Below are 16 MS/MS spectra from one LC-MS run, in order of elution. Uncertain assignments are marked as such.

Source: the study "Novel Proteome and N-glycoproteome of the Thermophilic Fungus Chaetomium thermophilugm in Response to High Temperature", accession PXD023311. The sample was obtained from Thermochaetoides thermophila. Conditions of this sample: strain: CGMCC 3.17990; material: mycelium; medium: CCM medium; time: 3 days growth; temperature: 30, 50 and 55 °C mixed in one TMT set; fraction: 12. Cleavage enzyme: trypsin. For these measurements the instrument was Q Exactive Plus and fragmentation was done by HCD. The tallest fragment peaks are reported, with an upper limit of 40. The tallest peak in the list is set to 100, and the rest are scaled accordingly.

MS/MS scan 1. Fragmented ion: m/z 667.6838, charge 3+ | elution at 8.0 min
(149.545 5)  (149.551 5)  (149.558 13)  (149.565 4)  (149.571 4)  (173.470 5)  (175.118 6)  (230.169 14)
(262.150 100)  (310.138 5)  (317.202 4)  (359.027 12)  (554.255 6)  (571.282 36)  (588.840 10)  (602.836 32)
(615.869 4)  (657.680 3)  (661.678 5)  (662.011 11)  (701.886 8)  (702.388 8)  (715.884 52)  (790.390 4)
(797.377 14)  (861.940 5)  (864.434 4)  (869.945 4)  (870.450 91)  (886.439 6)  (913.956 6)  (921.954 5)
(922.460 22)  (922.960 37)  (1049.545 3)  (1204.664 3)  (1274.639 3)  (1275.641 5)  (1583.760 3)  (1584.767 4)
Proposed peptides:
- (+229.16)-SSGNSQGK(+229.16)PEPPDSR: fairly confident
Error: -1.7 ppm; From protein: Lon protease homolog, mitochondrial (PIM1, G0S8D7); Position in protein: 121-135; Species: Chaetomium thermophilum
What each peak is:
262.150 y2
870.450 b13^2
715.884 b10^2
571.282 y5
602.836 b8^2
797.377 y7
230.169 tag ion
662.011 precursor-17^3
175.118 y1
554.255 y5-17
310.138 int PPD
661.678 precursor-18^3
861.940 b13-17^2
790.390 b6
317.202 b1
1204.664 b8

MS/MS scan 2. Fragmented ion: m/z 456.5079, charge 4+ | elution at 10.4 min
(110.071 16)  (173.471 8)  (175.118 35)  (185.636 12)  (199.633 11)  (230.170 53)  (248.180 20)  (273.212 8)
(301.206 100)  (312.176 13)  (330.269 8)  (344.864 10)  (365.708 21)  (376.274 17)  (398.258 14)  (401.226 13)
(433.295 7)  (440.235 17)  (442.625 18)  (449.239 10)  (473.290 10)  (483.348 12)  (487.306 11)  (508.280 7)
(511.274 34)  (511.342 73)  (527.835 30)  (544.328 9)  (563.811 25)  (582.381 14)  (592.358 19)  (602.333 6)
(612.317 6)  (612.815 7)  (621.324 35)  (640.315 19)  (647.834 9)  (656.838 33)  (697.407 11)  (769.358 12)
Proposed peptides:
- (+229.16)-APLADK(+229.16)EEAQHR: confident
Error: -4.3 ppm; From protein: FAD-binding PCMH-type domain-containing protein (CTHT_0069200, G0SH96); Position in protein: 513-524; Species: Chaetomium thermophilum
What each peak is:
301.206 b1
511.342 b3
230.170 tag ion
621.324 y8^2
175.118 y1
511.274 y4
656.838 y9^2
527.835 b6^2
563.811 y7^2
592.358 b7^2
640.315 y5
440.235 y3
110.071 immonium H
582.381 b4
398.258 b2
312.176 y2
483.348 a3
769.358 y6
697.407 b5
487.306 int K(+229.16)E
473.290 int DK(+229.16)
647.834 y9-18^2
544.328 int ADK(+229.16)
273.212 a1
612.815 y8-17^2
508.280 y11^3
612.317 y8-18^2
602.333 int DK(+229.16)E

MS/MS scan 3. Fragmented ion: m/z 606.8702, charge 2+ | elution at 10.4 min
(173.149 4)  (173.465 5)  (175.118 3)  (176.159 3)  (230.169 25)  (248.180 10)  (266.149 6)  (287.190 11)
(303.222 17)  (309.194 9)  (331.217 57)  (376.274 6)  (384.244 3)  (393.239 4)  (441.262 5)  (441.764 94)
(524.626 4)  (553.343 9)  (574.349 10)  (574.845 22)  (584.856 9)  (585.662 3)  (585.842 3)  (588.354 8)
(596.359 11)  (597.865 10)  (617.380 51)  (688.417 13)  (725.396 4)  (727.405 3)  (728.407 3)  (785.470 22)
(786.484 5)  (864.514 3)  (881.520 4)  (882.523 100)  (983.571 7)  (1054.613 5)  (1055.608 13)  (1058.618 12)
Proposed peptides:
- (+229.16)-TPPAPGSK(+229.16): confident
Error: -1.7 ppm; From protein: T-complex protein 1 subunit eta (CTHT_0018870, G0S2X8); Position in protein: 551-558; Species: Chaetomium thermophilum
What each peak is:
882.523 y7
441.764 y7^2
331.217 b1
617.380 y4
230.169 tag ion
785.470 y6
303.222 a1
688.417 y5
596.359 b4
597.865 precursor-18^2
309.194 y4^2
376.274 y1
266.149 int PPA
393.239 y6^2
864.514 y7-18

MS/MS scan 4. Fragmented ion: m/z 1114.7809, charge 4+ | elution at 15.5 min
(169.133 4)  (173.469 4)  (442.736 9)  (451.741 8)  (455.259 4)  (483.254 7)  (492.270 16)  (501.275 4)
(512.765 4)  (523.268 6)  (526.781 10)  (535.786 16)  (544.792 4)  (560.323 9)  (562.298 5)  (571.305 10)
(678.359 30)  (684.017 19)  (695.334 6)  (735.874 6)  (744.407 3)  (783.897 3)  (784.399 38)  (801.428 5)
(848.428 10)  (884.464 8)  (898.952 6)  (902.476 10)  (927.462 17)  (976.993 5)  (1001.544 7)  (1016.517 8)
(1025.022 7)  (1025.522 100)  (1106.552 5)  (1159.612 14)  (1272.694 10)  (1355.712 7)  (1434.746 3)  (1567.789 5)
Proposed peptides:
- (+229.16)-TEPENFDDELFADLYN(+0.98)DDEPAK(+229.16)PATASVTDQQAAIR: doubtful
- (+229.16)-TEPEN(+0.98)FDDELFADLYNDDEPAK(+229.16)PATASVTDQQAAIR: doubtful
- (+229.16)-TEPENFDDELFADLYNDDEPAK(+229.16)PATASVTDQQAAIR isolated at M+1: doubtful
The 1 Da shift has two readings: isotope or deamidation.
What each peak is (first sequence):
784.399 y7-17
535.786 y10-18^2
492.270 y9-18^2
1159.612 y11
902.476 y8
571.305 y11-18^2
442.736 y8-18^2
451.741 y8^2
884.464 y8-18
1001.544 y9
801.428 y7
544.792 y10^2
501.275 y9^2

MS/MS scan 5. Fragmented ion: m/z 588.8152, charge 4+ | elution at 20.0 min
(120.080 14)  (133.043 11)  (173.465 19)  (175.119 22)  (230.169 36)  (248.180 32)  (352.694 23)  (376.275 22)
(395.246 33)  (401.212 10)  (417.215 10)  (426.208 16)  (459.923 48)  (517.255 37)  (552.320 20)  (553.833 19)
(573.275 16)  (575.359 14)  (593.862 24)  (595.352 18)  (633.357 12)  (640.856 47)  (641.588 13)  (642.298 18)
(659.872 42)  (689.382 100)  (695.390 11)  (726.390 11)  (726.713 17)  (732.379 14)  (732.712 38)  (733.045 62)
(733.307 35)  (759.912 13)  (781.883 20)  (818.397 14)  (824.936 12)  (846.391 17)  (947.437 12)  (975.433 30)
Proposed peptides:
- (+229.16)-SK(+229.16)DIFGPDAEEFRPER isolated at M+1: confident
From protein: Putative cytochrome P450 protein (CTHT_0012430, G0S158); Position in protein: 751-766; Species: Chaetomium thermophilum
What each peak is:
659.872 b8^2
517.255 y8^2
230.169 tag ion
395.246 b3^2
352.694 y5^2
175.119 y1
781.883 y13^2
553.833 b6^2
120.080 immonium F
759.912 b10^2
695.390 b9^2
401.212 y3
417.215 y6^2

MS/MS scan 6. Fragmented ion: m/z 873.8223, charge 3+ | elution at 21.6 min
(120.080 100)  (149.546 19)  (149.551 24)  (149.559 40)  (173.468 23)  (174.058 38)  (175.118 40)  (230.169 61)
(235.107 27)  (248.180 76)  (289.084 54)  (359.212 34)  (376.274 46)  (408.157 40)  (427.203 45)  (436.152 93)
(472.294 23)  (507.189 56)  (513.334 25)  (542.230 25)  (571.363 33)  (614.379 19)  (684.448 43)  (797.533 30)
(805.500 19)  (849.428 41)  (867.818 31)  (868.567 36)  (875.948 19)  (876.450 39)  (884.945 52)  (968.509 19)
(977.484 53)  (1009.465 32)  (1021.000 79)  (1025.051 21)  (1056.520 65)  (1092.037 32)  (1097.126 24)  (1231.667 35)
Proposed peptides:
- (+229.16)-EIVILAPETGK(+229.16)PIAADDHDR isolated at M+1: confident
From protein: Xylosidase-like protein (CTHT_0011440, G0S0W1); Position in protein: 205-224; Species: Chaetomium thermophilum
What each peak is:
230.169 tag ion
427.203 y3
684.448 b4
175.118 y1
876.450 y14^2 13C
868.567 b6
359.212 b1
571.363 b3
1009.465 y9
867.818 precursor-17^3
797.533 b5
542.230 y4
472.294 b2
875.948 y14^2
805.500 b11^2

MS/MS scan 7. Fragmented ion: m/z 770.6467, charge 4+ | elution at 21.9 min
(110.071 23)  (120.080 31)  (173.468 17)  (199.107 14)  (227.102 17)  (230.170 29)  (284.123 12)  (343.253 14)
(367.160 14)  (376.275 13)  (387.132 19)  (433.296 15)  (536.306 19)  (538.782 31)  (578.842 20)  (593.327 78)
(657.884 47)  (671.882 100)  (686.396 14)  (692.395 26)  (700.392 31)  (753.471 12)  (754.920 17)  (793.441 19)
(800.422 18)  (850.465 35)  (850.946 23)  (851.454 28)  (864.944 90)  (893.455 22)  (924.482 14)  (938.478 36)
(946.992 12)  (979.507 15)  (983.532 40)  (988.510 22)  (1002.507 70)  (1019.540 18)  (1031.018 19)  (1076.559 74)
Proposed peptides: unassigned

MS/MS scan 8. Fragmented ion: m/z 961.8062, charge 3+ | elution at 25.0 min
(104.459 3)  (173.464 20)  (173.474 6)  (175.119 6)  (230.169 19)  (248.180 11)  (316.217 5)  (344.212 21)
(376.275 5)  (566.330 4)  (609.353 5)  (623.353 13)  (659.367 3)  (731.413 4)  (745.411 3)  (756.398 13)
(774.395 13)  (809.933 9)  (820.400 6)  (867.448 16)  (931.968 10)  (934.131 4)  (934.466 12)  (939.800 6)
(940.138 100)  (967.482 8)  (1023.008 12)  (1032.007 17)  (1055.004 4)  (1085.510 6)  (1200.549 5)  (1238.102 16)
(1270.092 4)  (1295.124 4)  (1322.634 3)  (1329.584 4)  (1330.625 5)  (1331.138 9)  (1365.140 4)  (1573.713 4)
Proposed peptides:
- (+229.16)-NPFADK(+229.16)NPFEDEAEPSNLSM(+15.99)R isolated at M+1: confident
From protein: Acid phosphatase-like protein (CTHT_0038450, G0S8K9); Position in protein: 222-242; Species: Chaetomium thermophilum
What each peak is:
940.138 precursor-64^3
344.212 b1
230.169 tag ion
1032.007 b14^2
867.448 b11^2
1238.102 y20-64^2
623.353 b7^2
756.398 y7-64
774.395 b5
1023.008 b14-18^2
931.968 b12^2
809.933 b10^2
967.482 b13^2
175.119 y1
820.400 y7
316.217 a1
1200.549 y11-64
566.330 b6^2
1573.713 y14-64
1270.092 y20^2
1329.584 y12-64
1055.004 y16^2
659.367 b4
745.411 b9^2

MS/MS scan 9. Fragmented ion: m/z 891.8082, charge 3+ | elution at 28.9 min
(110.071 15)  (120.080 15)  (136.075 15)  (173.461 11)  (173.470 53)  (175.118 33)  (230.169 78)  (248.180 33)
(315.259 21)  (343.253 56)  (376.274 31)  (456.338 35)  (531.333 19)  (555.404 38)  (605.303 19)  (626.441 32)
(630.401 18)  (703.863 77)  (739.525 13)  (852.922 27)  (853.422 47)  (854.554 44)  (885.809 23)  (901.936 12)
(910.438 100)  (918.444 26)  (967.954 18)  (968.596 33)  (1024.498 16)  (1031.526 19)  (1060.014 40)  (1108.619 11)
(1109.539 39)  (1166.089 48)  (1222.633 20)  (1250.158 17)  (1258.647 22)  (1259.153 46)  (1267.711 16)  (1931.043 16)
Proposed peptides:
- (+229.16)-IIVAIDNPSDVC(+57.02)VISSRPFGQ(+0.98)R: fairly confident
Error: -4.9 ppm; From protein: Small ribosomal subunit protein uS2 (RPS0, G0RYF9); Position in protein: 66-87; Species: Chaetomium thermophilum
What each peak is:
910.438 y16^2
230.169 tag ion
703.863 y12^2
343.253 b1
1166.089 y21^2
853.422 y15^2
854.554 b6
1060.014 y19^2
1109.539 y20^2
555.404 b3
456.338 b2
968.596 b7
175.118 y1
626.441 b4
918.444 y8-17
885.809 precursor-18^3
315.259 a1
1031.526 y9-17
605.303 y5
967.954 y17^2
1250.158 b21^2
1024.498 y18^2
1267.711 b10
120.080 immonium F
739.525 b5

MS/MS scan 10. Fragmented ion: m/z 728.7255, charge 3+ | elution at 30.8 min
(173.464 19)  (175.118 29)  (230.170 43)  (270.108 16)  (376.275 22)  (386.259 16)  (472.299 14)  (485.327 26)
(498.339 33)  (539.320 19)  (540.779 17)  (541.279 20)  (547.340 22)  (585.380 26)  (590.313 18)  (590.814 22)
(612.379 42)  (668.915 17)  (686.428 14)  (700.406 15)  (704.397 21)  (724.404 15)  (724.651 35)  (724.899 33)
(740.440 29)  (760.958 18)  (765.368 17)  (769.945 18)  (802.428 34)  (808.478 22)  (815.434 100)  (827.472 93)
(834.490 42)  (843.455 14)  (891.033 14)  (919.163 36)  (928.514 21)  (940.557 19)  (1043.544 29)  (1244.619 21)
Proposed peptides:
- (+229.16)-IELN(+0.98)DIDSNLSQNPLIR: confident
Error: -4.1 ppm; From protein: Alpha-aminoadipate reductase (CTHT_0055440, G0SC05); Position in protein: 494-510; Species: Chaetomium thermophilum
What each peak is:
815.434 b5
827.472 y7
230.170 tag ion
612.379 y5
498.339 y4
1043.544 b7
740.440 y6
175.118 y1
585.380 b3
928.514 b6
1244.619 b9
940.557 y8
700.406 b4
472.299 b2

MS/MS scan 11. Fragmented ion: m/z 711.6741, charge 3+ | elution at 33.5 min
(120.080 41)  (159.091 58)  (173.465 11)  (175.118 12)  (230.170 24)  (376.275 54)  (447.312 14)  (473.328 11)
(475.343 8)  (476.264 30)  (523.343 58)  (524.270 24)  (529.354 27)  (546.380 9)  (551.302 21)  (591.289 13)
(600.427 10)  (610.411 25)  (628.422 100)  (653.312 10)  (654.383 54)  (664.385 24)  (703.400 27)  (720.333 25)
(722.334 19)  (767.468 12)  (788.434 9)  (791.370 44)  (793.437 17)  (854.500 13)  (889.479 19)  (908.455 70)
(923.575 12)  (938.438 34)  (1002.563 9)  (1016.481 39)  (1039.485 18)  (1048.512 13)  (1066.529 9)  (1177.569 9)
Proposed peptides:
- (+229.16)-TYGLEDWTFAEN(+0.98)GLMR: confident
Error: -3.9 ppm; From protein: DUF1348-domain-containing protein (CTHT_0014350, G0S1P6); Position in protein: 104-119; Species: Chaetomium thermophilum
What each peak is:
908.455 b6
159.091 immonium W
791.370 y7
120.080 immonium F
938.438 y8
476.264 y4
720.333 y6
664.385 b4
230.170 tag ion
551.302 b3
1039.485 y9
591.289 y5
175.118 y1
1177.569 b8-18

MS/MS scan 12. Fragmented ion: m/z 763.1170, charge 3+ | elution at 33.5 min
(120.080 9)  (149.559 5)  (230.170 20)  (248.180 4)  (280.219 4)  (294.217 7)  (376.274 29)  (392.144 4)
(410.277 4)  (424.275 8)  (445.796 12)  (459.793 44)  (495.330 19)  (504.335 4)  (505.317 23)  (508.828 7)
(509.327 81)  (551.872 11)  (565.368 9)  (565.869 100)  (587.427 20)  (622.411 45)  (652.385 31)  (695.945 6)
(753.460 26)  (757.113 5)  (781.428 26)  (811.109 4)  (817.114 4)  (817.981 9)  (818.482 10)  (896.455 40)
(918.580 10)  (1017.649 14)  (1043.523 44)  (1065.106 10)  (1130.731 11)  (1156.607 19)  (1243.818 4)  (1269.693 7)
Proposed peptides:
- (+229.16)-K(+229.16)PYAVLLFDEFEK(+229.16) isolated at M+1: confident
From protein: Putative heat shock protein (CTHT_0058070, G0SCQ6); Position in protein: 589-601; Species: Chaetomium thermophilum
What each peak is:
565.869 b6^2
509.327 b5^2
622.411 b7^2
1043.523 y6
459.793 b4^2
896.455 y5
652.385 y3
376.274 y1
753.460 b9^2
781.428 y4
505.317 y2
587.427 b1
230.170 tag ion
1156.607 y7
1017.649 b5
1130.731 b6
818.482 b10^2 13C
918.580 b4
120.080 immonium F
817.981 b10^2
424.275 b3^2
294.217 b1^2
1269.693 y8
695.945 b8^2
757.113 precursor-17^3
1243.818 b7
392.144 int FDE

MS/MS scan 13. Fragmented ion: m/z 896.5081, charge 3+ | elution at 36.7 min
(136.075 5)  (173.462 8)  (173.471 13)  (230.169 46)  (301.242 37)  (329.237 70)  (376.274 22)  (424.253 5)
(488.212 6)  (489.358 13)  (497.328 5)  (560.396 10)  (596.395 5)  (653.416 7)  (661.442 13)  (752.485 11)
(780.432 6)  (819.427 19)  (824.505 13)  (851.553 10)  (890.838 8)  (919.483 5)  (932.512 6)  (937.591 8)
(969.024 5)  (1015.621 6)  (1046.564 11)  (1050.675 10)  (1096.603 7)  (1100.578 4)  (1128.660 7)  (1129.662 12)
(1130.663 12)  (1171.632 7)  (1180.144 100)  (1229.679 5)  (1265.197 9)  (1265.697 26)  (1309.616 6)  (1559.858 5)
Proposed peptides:
- (+229.16)-VPAVGVVYNPFQDILYTAIK(+229.16) with a sodium ion in place of a proton (+21.982 Da) (unlocalised): fairly confident
From protein: Inositol-1-monophosphatase (CTHT_0038440, G0S8K8); Position in protein: 116-135; Species: Chaetomium thermophilum
What each peak is:
1180.144 y19^2
329.237 b1
230.169 tag ion
301.242 a1
376.274 y1
824.505 y5
489.358 y2
661.442 y4
1046.564 y16^2
752.485 b6
560.396 y3
851.553 b7
1050.675 y7
937.591 y6
890.838 precursor-17^3
1171.632 y19-17^2
653.416 b5
1128.660 b9
780.432 y11^2
596.395 b4
136.075 immonium Y
1559.858 y11
497.328 b3
424.253 int PAVGV

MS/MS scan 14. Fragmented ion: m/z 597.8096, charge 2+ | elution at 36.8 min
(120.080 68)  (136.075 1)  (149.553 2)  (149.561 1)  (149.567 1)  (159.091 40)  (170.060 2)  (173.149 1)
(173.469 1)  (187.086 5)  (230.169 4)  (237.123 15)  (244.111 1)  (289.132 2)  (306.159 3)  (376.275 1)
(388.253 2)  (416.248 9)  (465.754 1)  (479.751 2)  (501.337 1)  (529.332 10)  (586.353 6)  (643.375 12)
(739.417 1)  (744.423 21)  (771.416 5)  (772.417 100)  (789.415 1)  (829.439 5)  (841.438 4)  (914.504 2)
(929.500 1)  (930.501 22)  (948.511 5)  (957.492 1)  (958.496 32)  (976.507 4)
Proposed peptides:
- (+229.16)-WLGGEWFA: confident
Error: -2.2 ppm; From protein: Carboxypeptidase (CTHT_0026440, G0S6J5); Position in protein: 546-553; Species: Chaetomium thermophilum
What each peak is:
772.417 b5
120.080 immonium F
159.091 immonium W
958.496 b6
930.501 a6
744.423 a5
237.123 y2
643.375 b4
529.332 b2
416.248 b1
586.353 b3
230.169 tag ion
388.253 a1
501.337 a2

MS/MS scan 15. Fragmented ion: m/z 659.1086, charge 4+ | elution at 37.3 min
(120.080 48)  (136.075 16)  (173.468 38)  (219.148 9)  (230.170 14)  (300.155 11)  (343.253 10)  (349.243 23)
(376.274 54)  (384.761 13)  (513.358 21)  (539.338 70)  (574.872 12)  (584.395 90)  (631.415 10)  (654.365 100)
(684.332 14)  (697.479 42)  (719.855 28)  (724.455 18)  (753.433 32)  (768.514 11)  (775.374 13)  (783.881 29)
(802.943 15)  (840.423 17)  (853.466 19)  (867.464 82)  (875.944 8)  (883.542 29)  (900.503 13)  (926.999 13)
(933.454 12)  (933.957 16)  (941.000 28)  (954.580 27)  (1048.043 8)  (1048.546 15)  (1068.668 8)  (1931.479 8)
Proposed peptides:
- (+229.16)-LVAALADALQATNTEFVDYK(+229.16) + a sodium ion in place of a proton (+21.982 Da) (site open): fairly confident
From protein: Phosphoacetylglucosamine mutase (CTHT_0052760, G0SDR9); Position in protein: 143-162; Species: Chaetomium thermophilum
What each peak is:
654.365 y3
584.395 b4
539.338 y2
376.274 y1
120.080 immonium F
697.479 b5
753.433 y4
883.542 b7
783.881 y11^2
719.855 y10^2
954.580 b8
513.358 b3
840.423 y12^2
136.075 immonium Y
933.957 y14^2 13C
230.170 tag ion
684.332 y9^2
775.374 y11-17^2
900.503 y5
933.454 y14^2
768.514 b6
300.155 int LAD
343.253 b1
875.944 y13^2

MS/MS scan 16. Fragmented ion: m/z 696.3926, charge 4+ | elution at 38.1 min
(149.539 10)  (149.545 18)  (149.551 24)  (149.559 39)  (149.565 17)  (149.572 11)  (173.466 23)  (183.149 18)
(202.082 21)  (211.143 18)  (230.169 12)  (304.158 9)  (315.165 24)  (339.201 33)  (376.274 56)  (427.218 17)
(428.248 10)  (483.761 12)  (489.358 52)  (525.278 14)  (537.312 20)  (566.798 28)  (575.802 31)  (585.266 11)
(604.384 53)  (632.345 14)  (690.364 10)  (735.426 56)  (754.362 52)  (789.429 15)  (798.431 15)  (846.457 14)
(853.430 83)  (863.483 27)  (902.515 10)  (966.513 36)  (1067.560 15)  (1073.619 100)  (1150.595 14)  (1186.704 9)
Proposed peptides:
- (+229.16)-M(+15.99)FTEVLTTISNIIPLQMDLK(+229.16) isolated at M+1: confident
From protein: Exportin-1 C-terminal domain-containing protein (CTHT_0002400, G0RZB7); Position in protein: 238-257; Species: Chaetomium thermophilum
What each peak is:
1073.619 y7
853.430 b5
735.426 y4
376.274 y1
604.384 y3
489.358 y2
754.362 b4
966.513 b6
339.201 int PLQ
863.483 y5
315.165 int ISN
202.082 int SN
537.312 y7^2
183.149 int IP-28
211.143 int IP
1067.560 b7
789.429 b5-64
1150.595 b8-18
846.457 y5-17
230.169 tag ion
585.266 int PLQMD
690.364 b4-64
902.515 b6-64
428.248 int ISNI
1186.704 y8